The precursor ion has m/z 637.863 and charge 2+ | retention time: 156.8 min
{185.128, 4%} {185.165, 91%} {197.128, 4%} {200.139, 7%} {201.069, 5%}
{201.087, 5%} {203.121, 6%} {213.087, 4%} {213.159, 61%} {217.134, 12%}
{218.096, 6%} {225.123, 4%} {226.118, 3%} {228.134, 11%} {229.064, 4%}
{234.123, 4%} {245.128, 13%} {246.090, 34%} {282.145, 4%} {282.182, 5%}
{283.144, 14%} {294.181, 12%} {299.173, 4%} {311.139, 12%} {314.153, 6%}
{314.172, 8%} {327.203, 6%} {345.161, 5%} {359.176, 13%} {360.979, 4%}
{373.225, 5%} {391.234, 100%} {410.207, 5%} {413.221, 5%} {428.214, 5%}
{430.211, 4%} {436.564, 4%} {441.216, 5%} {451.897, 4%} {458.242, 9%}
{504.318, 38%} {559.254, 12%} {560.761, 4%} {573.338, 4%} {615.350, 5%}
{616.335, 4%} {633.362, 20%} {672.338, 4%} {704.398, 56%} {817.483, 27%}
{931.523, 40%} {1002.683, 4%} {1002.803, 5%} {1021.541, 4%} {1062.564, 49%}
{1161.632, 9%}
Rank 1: LVMNIAELPFK
Reliability: 99%
Modifications: none; Matched intensity: 82%; Bonds covered: 9 of 10; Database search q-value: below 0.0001; Organism: Chlorobaculum tepidum; Order not shown by the fragments: F10-K11
Identified fragments: 185.128 is internal IA | 185.165 is a2 | 200.139 is internal NI-28 | 201.087 is internal AE | 213.159 is b2 | 217.134 is internal PF-28 | 218.096 is internal MN-28 | 228.134 is internal NI | 245.128 is internal PF | 246.090 is internal MN | 294.181 is y2 | 299.173 is internal NIA | 314.172 is internal IAE | 345.161 is internal VMN | 359.176 is internal MNI | 373.225 is y3-18 | 391.234 is y3 | 428.214 is internal NIAE | 430.211 is internal MNIA | 441.216 is b4-17 | 458.242 is b4 | 504.318 is y4 | 615.350 is y5-18 | 616.335 is y5-17 | 633.362 is y5 | 704.398 is y6 | 817.483 is y7 | 931.523 is y8 | 1062.564 is y9 | 1161.632 is y10

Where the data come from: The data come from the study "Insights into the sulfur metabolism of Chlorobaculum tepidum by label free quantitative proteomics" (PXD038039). The sample was prepared from Chlorobaculum tepidum TLS. Sample details: material: whole cell lysate; time: 40 hours post incubation. The sample was digested using trypsin. Fragmented by HCD.